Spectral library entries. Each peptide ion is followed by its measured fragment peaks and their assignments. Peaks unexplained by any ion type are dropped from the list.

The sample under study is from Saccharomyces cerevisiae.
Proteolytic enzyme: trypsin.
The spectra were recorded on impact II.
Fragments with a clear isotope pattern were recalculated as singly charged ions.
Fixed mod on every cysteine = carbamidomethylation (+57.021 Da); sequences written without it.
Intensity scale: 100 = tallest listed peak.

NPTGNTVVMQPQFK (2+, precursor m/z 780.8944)
519.291 (100) = y4, 778.391 (34) = y6, 294.183 (34) = y2, 273.120 (32) = int TGN, 647.343 (32) = y5
212.101 (30) = b2, 877.464 (26) = y7, 471.219 (21) = int PTGNT, 568.237 (19) = b6-NH3, 353.148 (18) = b4-NH3
370.177 (14) = b4
Estimated probability: 0.99